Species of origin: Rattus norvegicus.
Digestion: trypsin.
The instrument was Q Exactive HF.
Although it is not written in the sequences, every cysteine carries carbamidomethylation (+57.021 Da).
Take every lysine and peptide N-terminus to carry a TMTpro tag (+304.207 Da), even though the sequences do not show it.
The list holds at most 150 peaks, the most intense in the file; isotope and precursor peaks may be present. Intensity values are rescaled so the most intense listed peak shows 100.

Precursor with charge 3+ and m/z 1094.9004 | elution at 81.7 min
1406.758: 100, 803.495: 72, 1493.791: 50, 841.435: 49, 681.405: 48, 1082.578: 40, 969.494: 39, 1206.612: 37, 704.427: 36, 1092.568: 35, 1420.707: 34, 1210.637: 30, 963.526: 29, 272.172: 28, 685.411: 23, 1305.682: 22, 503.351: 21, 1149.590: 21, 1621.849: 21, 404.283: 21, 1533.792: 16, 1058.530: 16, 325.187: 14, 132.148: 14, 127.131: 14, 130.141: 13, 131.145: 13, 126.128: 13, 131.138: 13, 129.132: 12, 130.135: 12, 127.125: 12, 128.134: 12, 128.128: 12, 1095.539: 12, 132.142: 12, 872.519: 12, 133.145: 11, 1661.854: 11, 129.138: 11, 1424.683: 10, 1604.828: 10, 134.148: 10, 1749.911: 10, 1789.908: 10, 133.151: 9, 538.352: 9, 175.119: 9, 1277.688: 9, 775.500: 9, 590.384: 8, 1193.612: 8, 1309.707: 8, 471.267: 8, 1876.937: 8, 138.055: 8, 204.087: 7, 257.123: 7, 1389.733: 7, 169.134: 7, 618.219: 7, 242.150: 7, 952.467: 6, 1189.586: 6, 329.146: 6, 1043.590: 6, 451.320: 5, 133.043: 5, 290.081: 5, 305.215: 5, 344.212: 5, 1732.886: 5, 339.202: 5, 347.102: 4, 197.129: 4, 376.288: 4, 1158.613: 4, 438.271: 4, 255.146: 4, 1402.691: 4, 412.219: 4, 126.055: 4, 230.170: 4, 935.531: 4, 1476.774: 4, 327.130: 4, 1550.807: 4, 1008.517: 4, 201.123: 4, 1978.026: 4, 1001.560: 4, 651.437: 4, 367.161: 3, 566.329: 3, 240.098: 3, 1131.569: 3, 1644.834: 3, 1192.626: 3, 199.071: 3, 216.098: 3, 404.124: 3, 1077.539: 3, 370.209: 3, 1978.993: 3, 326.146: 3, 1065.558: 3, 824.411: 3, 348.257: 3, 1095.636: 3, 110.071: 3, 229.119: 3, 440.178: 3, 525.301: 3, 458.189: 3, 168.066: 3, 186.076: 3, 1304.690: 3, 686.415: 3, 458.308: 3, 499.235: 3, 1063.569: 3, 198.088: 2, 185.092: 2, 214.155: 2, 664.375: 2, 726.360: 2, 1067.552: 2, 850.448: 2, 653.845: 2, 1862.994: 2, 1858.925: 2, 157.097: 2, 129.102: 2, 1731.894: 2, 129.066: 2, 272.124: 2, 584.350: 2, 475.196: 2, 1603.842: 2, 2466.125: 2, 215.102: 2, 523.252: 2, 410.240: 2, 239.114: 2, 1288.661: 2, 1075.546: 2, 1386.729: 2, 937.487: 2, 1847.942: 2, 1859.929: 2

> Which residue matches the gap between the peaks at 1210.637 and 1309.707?
A residue mass of 99.068, that of valine (V), matches the observed gap of 99.070.

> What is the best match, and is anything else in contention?
- VVSNVCEGGVDLQQSPVQLQCPLQAPR | 99%

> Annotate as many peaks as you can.
y1 175.119 | y2 272.172 | y4 471.267 | y5 584.350 | y6 681.405 | y7 841.435 | y8 969.494 | y9 1082.578 | y10 1210.637 | y11 1309.707 | y12 1406.758 | y13 1493.791 | y14 1621.849 | y15 1749.911 | y16 1862.994 | y17 1978.026 | y19^2 1067.552 | b1 404.283 | b2 503.351 | b3 590.384 | b4 704.427 | b5 803.495 | b6 963.526 | b7 1092.568 | b8 1149.590 | b9 1206.612 | b10 1305.682 | b11 1420.707 | b12 1533.792 | b13 1661.854 | b14 1789.908 | b15 1876.937 | y2-NH3 255.146 | y6-NH3 664.375 | y7-NH3 824.411 | y8-NH3 952.467 | y9-NH3 1065.558 | y10-NH3 1193.612 | y12-NH3 1389.733 | y13-NH3 1476.774 | y14-H2O 1603.842 | y14-NH3 1604.828 | y15-H2O 1731.894 | y15-NH3 1732.886 | b7-NH3 1075.546 | b8-H2O 1131.569 | b9-NH3 1189.586 | b10-NH3 1288.661 | b11-H2O 1402.691 | b13-NH3 1644.834 | b15-H2O 1858.925 | a1 376.288 | a5 775.500 | a6 935.531 | a10 1277.688 | internal GV-CO 129.102 | internal GV 157.097 | internal PV-CO 169.134 | internal SP 185.092 | internal PV 197.129 | internal QS-H2O 198.088 | internal DL-CO 201.123 | internal LQ-CO 214.155 | internal VD 215.102 | internal QS 216.098 | internal DL 229.119 | internal LQ 242.150 | internal QQ 257.123 | internal GVD 272.124 | internal CE 290.081 | internal PVQ 325.187 | internal GGVD 329.146 | internal PLQ 339.202 | internal CEG 347.102 | internal LQQ 370.209 | internal CEGG 404.124 | internal PLQA 410.240 | internal QSPV 412.219 | internal PVQL 438.271 | internal LQCP 499.235 | internal PVQLQ 566.329 | internal PVQLQC 726.360 | immonium C(cam) 133.043 | tag ion 305.215 | reporter ion 126.128 | reporter ion 127.125 | reporter ion 127.131 | reporter ion 128.128 | reporter ion 128.134 | reporter ion 129.132 | reporter ion 129.138 | reporter ion 130.135 | reporter ion 130.141 | reporter ion 131.138 | reporter ion 131.145 | reporter ion 132.142 | reporter ion 132.148 | reporter ion 133.145 | reporter ion 133.151 | reporter ion 134.148 | b15-H2O 13C 1859.929

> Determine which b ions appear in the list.
b1, b2, b3, b4, b5, b6, b7, b8, b9, b10, b11, b12, b13, b14 and b15.

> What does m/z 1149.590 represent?
At m/z 1149.590 the ion is b8, which denotes the first 8 residues (VVSNVCEG), charge 1+.

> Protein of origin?
Sortilin-related VPS10 domain containing receptor 2 (Sorcs2, D3ZW09), residues 760 to 786.

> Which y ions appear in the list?
y1, y2, y4, y5, y6, y7, y8, y9, y10, y11, y12, y13, y14, y15, y16, y17 and y19.